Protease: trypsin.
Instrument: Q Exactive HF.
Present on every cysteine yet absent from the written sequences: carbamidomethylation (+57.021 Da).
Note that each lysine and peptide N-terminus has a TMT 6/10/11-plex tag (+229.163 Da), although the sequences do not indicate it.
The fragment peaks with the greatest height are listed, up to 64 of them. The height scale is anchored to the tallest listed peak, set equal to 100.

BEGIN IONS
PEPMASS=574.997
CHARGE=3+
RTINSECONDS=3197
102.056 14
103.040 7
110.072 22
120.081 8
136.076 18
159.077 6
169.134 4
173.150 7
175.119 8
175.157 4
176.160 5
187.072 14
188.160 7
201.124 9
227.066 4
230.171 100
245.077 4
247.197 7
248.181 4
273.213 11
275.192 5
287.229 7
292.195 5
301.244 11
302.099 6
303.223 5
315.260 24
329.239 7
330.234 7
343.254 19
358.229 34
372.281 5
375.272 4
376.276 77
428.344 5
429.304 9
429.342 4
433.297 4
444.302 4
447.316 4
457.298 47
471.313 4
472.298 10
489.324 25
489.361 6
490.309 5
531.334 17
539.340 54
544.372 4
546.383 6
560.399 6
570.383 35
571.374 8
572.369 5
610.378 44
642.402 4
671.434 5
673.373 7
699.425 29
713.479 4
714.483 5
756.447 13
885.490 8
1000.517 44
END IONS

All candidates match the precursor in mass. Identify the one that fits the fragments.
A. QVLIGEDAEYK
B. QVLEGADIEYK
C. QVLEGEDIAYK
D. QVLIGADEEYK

C. b and y ion matches: 5 for A, 7 for B, 10 for C and 5 for D.

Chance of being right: 99%
Peak identities:
230.171	whole tag
376.276	y1
539.340	y2
457.298	b2
1000.517	b7
610.378	y3
570.383	b3
358.229	b1
699.425	b4
136.076	Imm-Y
187.072	EG internal
102.056	Imm-E
756.447	b5
429.304	a2
885.490	b6
330.234	a1
302.099	GED internal
159.077	EG-CO internal
671.434	a4
245.077	ED internal
227.066	ED-H2O internal